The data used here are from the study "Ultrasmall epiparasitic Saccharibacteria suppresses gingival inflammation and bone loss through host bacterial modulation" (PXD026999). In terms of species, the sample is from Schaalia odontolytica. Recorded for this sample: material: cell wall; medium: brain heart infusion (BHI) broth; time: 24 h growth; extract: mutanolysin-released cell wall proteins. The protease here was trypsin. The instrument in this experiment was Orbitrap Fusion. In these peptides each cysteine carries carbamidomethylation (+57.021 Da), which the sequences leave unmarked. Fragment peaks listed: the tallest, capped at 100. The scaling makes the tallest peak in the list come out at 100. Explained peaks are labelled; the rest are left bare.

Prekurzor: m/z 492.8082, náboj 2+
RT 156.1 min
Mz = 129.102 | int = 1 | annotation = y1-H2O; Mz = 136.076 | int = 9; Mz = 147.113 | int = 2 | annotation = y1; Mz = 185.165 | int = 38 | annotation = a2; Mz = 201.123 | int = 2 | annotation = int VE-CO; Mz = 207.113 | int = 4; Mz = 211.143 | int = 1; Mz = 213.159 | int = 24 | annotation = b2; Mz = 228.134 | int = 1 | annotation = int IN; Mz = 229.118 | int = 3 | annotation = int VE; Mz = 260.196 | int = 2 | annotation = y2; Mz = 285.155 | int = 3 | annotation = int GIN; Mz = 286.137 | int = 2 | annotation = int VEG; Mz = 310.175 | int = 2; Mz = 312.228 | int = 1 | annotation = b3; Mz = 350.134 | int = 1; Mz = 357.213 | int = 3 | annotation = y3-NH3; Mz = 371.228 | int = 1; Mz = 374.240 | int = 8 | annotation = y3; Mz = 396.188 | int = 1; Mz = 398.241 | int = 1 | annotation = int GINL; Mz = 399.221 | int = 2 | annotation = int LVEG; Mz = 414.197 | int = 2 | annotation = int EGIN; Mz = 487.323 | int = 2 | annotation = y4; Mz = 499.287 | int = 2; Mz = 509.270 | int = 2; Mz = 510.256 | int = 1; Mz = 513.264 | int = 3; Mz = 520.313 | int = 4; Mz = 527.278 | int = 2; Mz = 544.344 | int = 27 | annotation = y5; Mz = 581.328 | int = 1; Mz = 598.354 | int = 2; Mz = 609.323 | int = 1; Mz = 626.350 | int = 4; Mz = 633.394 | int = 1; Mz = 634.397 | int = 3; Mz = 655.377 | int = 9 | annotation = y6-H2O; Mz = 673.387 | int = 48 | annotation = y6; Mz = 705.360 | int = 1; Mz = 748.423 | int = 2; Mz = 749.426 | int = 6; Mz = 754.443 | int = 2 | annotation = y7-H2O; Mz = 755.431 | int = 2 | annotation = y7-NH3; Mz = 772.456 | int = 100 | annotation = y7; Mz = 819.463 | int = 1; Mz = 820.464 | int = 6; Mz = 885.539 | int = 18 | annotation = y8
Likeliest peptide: VLVEGINLK
Estimated confidence: 0.99
Modified residues: none
Monoisotopic mass: 983.6015 Da
Protein's organism: Schaalia odontolytica
Stretches of unproven order: none